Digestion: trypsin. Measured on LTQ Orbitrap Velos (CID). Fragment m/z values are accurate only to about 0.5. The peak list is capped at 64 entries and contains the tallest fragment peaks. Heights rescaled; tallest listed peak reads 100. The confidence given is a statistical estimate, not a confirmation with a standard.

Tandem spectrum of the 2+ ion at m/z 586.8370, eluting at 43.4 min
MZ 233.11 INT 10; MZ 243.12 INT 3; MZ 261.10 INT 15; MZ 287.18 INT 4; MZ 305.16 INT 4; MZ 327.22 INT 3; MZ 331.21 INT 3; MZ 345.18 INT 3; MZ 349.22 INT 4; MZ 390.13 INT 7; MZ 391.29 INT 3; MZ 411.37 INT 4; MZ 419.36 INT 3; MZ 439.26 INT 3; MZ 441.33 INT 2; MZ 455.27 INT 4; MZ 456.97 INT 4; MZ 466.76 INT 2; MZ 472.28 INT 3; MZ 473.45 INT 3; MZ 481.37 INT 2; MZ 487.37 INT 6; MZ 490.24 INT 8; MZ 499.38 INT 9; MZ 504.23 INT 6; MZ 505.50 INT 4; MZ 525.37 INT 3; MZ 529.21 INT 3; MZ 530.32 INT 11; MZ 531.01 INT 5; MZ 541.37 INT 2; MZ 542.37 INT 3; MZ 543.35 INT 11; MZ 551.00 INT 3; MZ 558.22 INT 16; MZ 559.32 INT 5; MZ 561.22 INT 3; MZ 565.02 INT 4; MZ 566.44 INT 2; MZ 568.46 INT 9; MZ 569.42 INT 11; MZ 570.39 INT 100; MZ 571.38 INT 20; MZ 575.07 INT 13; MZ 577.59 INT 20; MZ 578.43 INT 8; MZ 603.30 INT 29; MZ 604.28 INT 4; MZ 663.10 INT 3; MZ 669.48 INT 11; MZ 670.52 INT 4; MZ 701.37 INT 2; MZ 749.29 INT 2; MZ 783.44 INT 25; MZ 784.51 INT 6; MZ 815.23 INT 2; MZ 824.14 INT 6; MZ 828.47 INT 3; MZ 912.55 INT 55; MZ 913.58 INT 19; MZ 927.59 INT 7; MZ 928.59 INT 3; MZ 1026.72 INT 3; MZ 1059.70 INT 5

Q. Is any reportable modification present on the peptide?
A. No, none to report.

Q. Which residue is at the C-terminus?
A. That is lysine (K).

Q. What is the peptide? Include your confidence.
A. IFENVPGAVVK
Posterior probability: 99%
Runners-up: n/a

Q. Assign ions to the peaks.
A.
ion	m/z
y(3)	345.18
y(6)	570.39
y(7)	669.48
y(8)	783.44
y(9)	912.55
y(10)	1059.70
y(10)++	530.32
b(2)	261.10
b(3)	390.13
b(4)	504.23
b(5)	603.30
b(8)	828.47
b(9)	927.59
y(3)-H2O	327.22
y(5)-H2O	455.27
b(2)-H2O	243.12
a(2)	233.11
prec-H2O++	577.59
b(3) isotope	391.29
y(6) isotope	571.38
b(5) isotope	604.28
y(7) isotope	670.52
y(8) isotope	784.51
y(9) isotope	913.58
b(9) isotope	928.59